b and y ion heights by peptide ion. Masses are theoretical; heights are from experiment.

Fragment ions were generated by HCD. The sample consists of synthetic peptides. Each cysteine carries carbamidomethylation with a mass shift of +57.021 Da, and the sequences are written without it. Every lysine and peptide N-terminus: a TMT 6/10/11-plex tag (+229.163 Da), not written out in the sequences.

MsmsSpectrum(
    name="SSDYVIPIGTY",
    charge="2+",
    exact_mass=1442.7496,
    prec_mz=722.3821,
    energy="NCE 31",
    peakList=[(182.081, 80, "y1"), (283.129, 40, "y2"), (317.202, 10, "b1"), (340.150, 30, "y3"), (404.234, 10, "b2"), (519.261, 130, "b3"), (550.287, 300, "y5"), (663.371, 20, "y6"), (682.325, 290, "b4"), (781.393, 900, "b5"), (894.477, 1000, "b6"), (991.530, 40, "b7"), (1104.614, 70, "b8"), (1161.635, 20, "b9")]
)

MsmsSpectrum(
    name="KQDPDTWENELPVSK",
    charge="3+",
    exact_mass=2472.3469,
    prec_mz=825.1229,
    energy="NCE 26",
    peakList=[(330.218, 120, "y4^2"), (376.276, 70, "y1"), (386.760, 30, "y5^2"), (415.760, 610, "b3^2"), (463.308, 110, "y2"), (521.800, 230, "b5^2"), (562.376, 40, "y3"), (572.324, 50, "b6^2"), (572.824, 20, "y8^2"), (587.428, 10, "b1"), (659.429, 1000, "y4"), (665.364, 60, "b7^2"), (665.864, 50, "y9^2"), (729.885, 160, "b8^2"), (772.513, 120, "y5"), (786.907, 140, "b9^2"), (822.428, 10, "y12^2"), (830.514, 90, "b3"), (851.428, 650, "b10^2"), (901.556, 30, "y6"), (907.970, 860, "b11^2"), (956.496, 10, "b12^2"), (1006.030, 30, "b13^2"), (1015.599, 80, "y7"), (1042.593, 20, "b5"), (1049.547, 10, "b14^2"), (1143.641, 10, "b6"), (1144.641, 40, "y8"), (1330.720, 10, "y9"), (1431.768, 40, "y10"), (1458.763, 10, "b8"), (1643.848, 70, "y12"), (1701.848, 10, "b10"), (1814.932, 20, "b11")]
)

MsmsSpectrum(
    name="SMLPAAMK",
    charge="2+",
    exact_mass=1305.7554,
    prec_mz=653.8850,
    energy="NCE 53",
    peakList=[(317.202, 1000, "b1"), (376.276, 150, "y1"), (448.243, 450, "b2"), (507.316, 60, "y2"), (561.327, 130, "b3"), (578.353, 50, "y3"), (649.390, 20, "y4"), (658.380, 10, "b4"), (729.417, 20, "b5"), (746.443, 30, "y5")]
)

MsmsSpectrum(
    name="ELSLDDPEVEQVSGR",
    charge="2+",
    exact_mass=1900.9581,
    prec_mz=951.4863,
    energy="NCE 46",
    peakList=[(175.119, 300, "y1"), (232.140, 110, "y2"), (319.172, 140, "y3"), (359.213, 1000, "b1"), (418.241, 90, "y4"), (472.297, 280, "b2"), (546.299, 160, "y5"), (559.329, 280, "b3"), (672.413, 60, "b4"), (675.342, 40, "y6"), (774.410, 100, "y7"), (787.440, 180, "b5"), (902.467, 360, "b6"), (903.453, 90, "y8"), (999.520, 10, "b7"), (1000.506, 380, "y9"), (1115.533, 10, "y10"), (1128.562, 50, "b8")]
)

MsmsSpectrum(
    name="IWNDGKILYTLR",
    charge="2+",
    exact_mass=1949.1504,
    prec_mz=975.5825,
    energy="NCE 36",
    peakList=[(175.119, 560, "y1"), (288.203, 70, "y2"), (343.254, 830, "b1"), (389.251, 170, "y3"), (529.334, 180, "b2"), (552.314, 110, "y4"), (586.845, 130, "b6^2"), (596.884, 730, "y8^2"), (643.377, 240, "b3"), (654.398, 90, "y9^2"), (665.398, 80, "y5"), (699.929, 180, "b8^2"), (758.403, 800, "b4"), (781.461, 160, "b9^2"), (804.459, 320, "y11^2"), (831.985, 100, "b10^2"), (888.527, 260, "b11^2"), (1172.683, 110, "b6"), (1192.761, 1000, "y8"), (1307.788, 170, "y9"), (1421.831, 240, "y10"), (1607.911, 430, "y11")]
)

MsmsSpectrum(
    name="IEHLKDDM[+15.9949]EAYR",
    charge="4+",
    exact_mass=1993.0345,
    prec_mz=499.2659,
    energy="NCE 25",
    peakList=[(175.119, 100, "y1"), (305.182, 460, "b3^2"), (338.182, 60, "y2"), (343.152, 30, "y5^2"), (343.254, 20, "b1"), (360.571, 480, "b5^3"), (361.724, 150, "b4^2"), (398.913, 620, "b6^3"), (400.666, 20, "y6^2"), (409.219, 180, "y3"), (437.255, 1000, "b7^3"), (462.569, 60, "y9^3"), (472.297, 320, "b2"), (486.267, 210, "b8^3"), (508.256, 70, "y10^3"), (529.281, 230, "b9^3"), (538.262, 210, "y4"), (552.960, 140, "b10^3"), (597.866, 100, "b6^2"), (609.356, 430, "b3"), (636.808, 480, "y8^2"), (655.379, 100, "b7^2"), (685.297, 230, "y5"), (693.350, 340, "y9^2"), (728.897, 10, "b8^2"), (800.324, 130, "y6"), (915.351, 120, "y7")]
)

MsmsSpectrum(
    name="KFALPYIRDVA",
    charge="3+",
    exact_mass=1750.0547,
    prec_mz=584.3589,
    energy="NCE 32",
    peakList=[(189.123, 20, "y2"), (294.218, 190, "b1^2"), (367.752, 230, "b2^2"), (403.270, 970, "b3^2"), (417.229, 110, "y7^2"), (459.812, 1000, "b4^2"), (460.251, 30, "y4"), (508.339, 50, "b5^2"), (573.336, 70, "y5"), (587.428, 30, "b1"), (589.871, 410, "b6^2"), (646.413, 100, "b7^2"), (734.497, 20, "b2"), (736.399, 70, "y6"), (805.534, 50, "b3"), (833.452, 540, "y7"), (918.618, 50, "b4"), (946.536, 80, "y8"), (1017.573, 40, "y9"), (1164.641, 50, "y10")]
)

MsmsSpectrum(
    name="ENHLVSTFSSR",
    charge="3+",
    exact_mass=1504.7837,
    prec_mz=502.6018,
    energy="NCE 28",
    peakList=[(175.119, 40, "y1"), (305.661, 1000, "b3^2"), (349.183, 30, "y3"), (359.213, 20, "b1"), (362.203, 730, "b4^2"), (411.737, 260, "b5^2"), (455.253, 60, "b6^2"), (473.256, 180, "b2"), (496.251, 110, "y4"), (597.299, 150, "y5"), (610.315, 650, "b3"), (684.331, 790, "y6"), (723.399, 40, "b4"), (783.400, 760, "y7"), (896.484, 80, "y8")]
)

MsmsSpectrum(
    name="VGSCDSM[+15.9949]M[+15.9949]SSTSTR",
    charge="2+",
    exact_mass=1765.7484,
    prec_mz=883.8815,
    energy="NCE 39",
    peakList=[(175.119, 510, "y1"), (276.167, 100, "y2"), (329.239, 650, "b1"), (363.199, 180, "y3"), (386.260, 190, "b2"), (464.246, 120, "y4"), (473.292, 200, "b3"), (551.278, 230, "y5"), (633.323, 110, "b4"), (638.310, 240, "y6"), (748.350, 1000, "b5"), (835.382, 240, "b6"), (982.417, 50, "b7")]
)